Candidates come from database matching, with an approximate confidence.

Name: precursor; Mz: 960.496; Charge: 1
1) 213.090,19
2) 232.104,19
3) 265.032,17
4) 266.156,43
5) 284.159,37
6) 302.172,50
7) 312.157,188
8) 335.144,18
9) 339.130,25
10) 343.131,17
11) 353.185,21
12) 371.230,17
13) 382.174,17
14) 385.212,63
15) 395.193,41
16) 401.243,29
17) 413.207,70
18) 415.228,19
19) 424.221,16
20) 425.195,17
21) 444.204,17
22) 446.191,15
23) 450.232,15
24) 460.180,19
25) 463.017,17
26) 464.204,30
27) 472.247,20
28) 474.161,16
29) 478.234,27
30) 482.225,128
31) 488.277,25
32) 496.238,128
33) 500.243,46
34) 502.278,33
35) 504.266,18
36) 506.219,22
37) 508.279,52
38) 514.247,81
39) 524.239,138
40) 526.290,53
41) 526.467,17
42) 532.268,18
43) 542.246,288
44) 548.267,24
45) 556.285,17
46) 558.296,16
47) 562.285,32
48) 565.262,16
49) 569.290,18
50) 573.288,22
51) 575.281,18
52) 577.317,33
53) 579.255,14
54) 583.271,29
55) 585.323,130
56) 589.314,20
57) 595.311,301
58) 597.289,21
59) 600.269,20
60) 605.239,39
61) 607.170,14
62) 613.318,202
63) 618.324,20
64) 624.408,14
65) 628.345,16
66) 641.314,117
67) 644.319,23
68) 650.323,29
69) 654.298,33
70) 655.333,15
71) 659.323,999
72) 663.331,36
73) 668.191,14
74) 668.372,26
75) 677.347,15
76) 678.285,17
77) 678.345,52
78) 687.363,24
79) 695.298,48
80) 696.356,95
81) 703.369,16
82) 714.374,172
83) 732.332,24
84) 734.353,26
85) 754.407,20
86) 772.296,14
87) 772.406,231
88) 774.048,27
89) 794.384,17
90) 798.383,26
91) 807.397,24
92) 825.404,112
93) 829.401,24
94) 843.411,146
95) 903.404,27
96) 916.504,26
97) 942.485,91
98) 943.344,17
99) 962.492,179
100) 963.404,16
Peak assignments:
ion	m/z
y6+	659.323
y7+ +L	772.406
b3+ +STL	302.172
b5+ +PD	514.247
b6+ +V	613.318
b7+ +T	714.374
b8+ +E	843.411
y6-H2O+	641.314
y7-H2O+	754.407
b5-H2O+	496.238
b6-H2O+	595.311
b7-H2O+	696.356
b8-H2O+	825.404
a6+	585.323
precursor-H2O+	942.485
int(PD)	213.090
int(PDV)	312.157
int(PDVT)	413.207
int(PDVTE)	542.246
Putative IDs: {"STLPDVTEV": "firm, 99%"}
Formula: C41H69N9O17
Share of listed intensity explained: 59%
Bond coverage: 6 of 8
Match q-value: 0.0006
Protein match: RNA helicase aquarius (AQR, O60306)
Position in protein: 956-964

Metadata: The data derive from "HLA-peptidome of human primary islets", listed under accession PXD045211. Biological source: Homo sapiens. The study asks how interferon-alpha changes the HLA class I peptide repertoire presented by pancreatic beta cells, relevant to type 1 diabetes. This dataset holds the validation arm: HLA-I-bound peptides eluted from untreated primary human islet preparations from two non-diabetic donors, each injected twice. The sample: material: pancreatic islets; clinical group: non-diabetic donor; treatment: none (untreated); extract: HLA class I-bound peptides (W6/32 immunoprecipitation). The peptides were not produced by a protease digestion step. Note that the instrument was timsTOF SCP.